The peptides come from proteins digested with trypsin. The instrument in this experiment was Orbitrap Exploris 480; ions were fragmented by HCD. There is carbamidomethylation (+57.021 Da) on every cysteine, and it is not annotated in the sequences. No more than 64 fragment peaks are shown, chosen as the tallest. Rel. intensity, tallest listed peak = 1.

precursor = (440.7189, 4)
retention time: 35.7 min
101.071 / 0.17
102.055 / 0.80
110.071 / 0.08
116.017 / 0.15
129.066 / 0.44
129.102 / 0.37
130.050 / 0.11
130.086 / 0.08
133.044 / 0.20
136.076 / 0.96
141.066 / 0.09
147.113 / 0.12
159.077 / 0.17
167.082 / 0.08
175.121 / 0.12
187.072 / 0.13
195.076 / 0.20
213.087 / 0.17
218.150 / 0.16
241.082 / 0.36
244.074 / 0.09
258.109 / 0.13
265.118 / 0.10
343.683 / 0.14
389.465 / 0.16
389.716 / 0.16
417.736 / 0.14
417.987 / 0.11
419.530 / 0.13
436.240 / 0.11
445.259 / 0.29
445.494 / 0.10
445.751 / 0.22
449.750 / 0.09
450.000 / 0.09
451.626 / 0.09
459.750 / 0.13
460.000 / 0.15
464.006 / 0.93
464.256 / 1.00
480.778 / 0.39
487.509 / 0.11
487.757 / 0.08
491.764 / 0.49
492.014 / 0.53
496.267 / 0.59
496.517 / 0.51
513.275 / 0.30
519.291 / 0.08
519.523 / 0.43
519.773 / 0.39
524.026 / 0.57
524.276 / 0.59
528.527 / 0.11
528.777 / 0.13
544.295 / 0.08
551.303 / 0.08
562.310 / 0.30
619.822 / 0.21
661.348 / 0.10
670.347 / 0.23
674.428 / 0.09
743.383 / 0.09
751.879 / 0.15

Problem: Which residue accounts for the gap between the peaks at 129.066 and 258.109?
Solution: The match is glutamate (E): gap 129.043, residue mass 129.043.

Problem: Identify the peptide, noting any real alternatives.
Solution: AGEYTDYASQKAKEAK, confident, 99%

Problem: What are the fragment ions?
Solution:
m/z 147.11: y1 +K
m/z 218.15: y2 +A
m/z 445.26: y8 2+
m/z 480.78: y9 2+ +A
m/z 562.31: y10 2+ +Y
m/z 619.82: y11 2+ +D
m/z 670.35: y12 2+ +T
m/z 751.88: y13 2+ +Y
m/z 129.07: b2 +AG
m/z 258.11: b3 +E
m/z 129.10: y1-H2O
m/z 130.09: y1-NH3
m/z 661.35: y12-H2O 2+
m/z 101.07: a2
m/z 102.06: imm E
m/z 136.08: imm Y

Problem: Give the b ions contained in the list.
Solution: b2 and b3.

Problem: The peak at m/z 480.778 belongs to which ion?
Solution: The peak at m/z 480.778 belongs to y9 2+, i.e. the last 9 residues (ASQKAKEAK), charge 2+.